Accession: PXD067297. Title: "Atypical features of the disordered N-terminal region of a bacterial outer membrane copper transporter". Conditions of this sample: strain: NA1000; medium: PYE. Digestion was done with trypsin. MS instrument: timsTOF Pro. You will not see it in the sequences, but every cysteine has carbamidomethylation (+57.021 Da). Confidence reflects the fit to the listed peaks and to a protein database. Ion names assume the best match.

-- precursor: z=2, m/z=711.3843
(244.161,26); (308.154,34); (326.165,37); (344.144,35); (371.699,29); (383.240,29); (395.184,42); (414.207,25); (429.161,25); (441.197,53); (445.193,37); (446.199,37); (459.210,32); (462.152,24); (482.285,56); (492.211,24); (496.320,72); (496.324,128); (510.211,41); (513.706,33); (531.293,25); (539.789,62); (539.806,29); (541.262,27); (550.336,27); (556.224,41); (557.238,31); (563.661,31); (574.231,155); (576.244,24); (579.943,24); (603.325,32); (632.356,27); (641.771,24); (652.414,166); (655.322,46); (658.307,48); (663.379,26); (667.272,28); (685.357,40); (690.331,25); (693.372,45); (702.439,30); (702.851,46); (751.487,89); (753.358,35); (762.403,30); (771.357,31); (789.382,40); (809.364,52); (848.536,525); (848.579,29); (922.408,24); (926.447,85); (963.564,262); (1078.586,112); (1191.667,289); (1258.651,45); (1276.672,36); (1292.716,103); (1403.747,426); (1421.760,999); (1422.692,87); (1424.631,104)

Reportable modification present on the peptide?
No, none to report.

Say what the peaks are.
383.24 y3, 496.32 y4, 652.41 y6, 751.49 y7, 848.54 y8, 963.56 y9, 482.29 y9(2+), 1078.59 y10, 1191.67 y11, 1292.72 y12, 459.21 b4, 574.23 b5, 926.45 b9, 441.20 b4-18, 556.22 b5-18, 809.36 b8-18, 1421.76 p, 344.14 int(LDD), 445.19 int(TLDD)

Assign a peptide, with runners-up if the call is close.
ETLDDPVGVIHVK
Probability correct: 0.99
Alternative assignments: -

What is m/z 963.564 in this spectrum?
m/z 963.564 is identified as y9, representing the last 9 residues (DPVGVIHVK), charge 1+.